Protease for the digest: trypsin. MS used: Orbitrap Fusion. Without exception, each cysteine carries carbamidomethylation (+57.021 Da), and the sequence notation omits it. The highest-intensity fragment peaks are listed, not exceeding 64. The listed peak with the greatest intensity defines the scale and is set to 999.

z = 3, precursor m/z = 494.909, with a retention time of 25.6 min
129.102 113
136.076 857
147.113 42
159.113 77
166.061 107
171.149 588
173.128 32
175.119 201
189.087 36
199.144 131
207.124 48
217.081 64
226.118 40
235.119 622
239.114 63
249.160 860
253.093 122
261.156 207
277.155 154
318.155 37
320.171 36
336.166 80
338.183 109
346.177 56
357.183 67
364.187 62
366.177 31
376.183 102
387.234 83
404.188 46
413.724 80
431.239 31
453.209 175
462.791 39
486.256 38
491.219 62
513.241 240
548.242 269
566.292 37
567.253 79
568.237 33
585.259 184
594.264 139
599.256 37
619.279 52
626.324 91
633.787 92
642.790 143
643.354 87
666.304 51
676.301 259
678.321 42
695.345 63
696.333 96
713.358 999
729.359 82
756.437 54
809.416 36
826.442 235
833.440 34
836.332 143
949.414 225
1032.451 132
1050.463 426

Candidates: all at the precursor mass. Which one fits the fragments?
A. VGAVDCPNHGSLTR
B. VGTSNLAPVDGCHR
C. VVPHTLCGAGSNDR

Answer: C
Matches among the b and y ions: 1 for A, 2 for B and 12 for C.

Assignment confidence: very strong
Matched peaks: a2 171.15 | y1 175.12 | b2 199.14 | internal-PHT-H2O 318.16 | internal-PHT 336.17 | y3 404.19 | y4 491.22 | y5 548.24 | y11-H2O^2+ 585.26 | y11^2+ 594.26 | y6 619.28 | y12-H2O^2+ 633.79 | y12^2+ 642.79 | internal-PHTLCG 666.30 | y7 676.30 | y8 836.33 | y9 949.41 | y10-H2O 1032.45 | y10 1050.46